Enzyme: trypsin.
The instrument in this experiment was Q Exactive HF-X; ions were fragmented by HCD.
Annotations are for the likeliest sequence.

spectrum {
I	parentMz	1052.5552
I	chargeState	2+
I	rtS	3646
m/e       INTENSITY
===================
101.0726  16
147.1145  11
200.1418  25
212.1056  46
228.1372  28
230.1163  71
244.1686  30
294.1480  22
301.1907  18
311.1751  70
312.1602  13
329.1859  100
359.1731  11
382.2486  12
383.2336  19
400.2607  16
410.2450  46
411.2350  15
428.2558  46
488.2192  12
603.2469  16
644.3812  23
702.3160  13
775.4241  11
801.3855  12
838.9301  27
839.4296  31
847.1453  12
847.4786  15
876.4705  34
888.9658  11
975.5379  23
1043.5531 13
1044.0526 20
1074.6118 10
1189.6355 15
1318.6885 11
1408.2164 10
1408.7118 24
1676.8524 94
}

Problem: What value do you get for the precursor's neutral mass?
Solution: 2103.096 Da [(m/z − 1.00728) × 2].

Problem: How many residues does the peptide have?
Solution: 20 residues in total.

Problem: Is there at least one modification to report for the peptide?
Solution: Modifications to report: none.

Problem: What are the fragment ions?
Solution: 101.0726: a1; 147.1145: y1; 212.1056: b2-H2O; 230.1163: b2; 301.1907: a3; 311.1751: b3-H2O; 312.1602: b3-NH3; 329.1859: b3; 359.1731: int PNF; 400.2607: a4; 410.2450: b4-H2O; 428.2558: b4; 488.2192: int PNFE; 603.2469: int PNFED; 644.3812: y7; 702.3160: int PNFEDV; 775.4241: y8; 838.9301: y16 2+; 839.4296: y16 2+ M+1; 876.4705: y9; 975.5379: y10; 1043.5531: precursor-H2O 2+; 1044.0526: precursor-H2O 2+ M+1; 1074.6118: y11; 1189.6355: y12; 1318.6885: y13; 1676.8524: y16

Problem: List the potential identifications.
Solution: QTVVPNFEDVVTMGANAAIK [0.99]